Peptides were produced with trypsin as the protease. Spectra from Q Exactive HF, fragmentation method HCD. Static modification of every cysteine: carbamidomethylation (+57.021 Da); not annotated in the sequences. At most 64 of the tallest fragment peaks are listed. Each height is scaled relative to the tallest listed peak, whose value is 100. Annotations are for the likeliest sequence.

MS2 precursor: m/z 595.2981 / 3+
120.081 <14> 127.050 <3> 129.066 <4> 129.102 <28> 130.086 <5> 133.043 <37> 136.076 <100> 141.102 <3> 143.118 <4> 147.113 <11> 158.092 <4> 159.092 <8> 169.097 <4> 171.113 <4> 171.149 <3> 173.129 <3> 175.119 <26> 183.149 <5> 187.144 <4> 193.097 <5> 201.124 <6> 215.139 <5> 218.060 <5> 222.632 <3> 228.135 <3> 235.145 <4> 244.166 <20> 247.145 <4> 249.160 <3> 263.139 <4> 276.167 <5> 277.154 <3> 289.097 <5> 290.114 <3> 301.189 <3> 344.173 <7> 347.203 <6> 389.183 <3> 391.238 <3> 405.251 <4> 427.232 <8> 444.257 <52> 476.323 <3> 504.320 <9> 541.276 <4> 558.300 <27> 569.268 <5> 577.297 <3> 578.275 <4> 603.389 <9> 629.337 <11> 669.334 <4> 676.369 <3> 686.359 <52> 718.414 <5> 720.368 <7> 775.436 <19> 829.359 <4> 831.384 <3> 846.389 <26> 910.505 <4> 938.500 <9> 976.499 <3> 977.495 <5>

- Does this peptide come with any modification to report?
  No, nothing to report.

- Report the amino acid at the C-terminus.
  R (arginine).

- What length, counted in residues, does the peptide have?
  Peptide length = 16 residues.

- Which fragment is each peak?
  175.119 y1, 276.167 y2, 347.203 y3, 444.257 y4, 222.632 y4++, 558.300 y5, 629.337 y6, 686.359 y7, 846.389 y8, 405.251 b3, 504.320 b4, 603.389 b5, 718.414 b6, 775.436 b7, 938.500 b8, 578.275 b10++, 158.092 y1-NH3, 427.232 y4-NH3, 541.276 y5-NH3, 669.334 y7-NH3, 829.359 y8-NH3, 569.268 b10-H2O++, 476.323 a4, 910.505 a8, 129.066 int. GA, 141.102 int. PA-CO, 169.097 int. PA, 218.060 int. CG, 235.145 int. YV-CO, 249.160 int. LY-CO, 263.139 int. YV, 277.154 int. LY, 289.097 int. CGA, 133.043 immonium C(cam), 136.076 immonium Y

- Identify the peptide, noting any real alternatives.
  1. KLYVVDGYCGANPATR - very high

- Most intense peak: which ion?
  The peak at m/z 136.076 is assigned to immonium Y, which represents the immonium ion of tyrosine.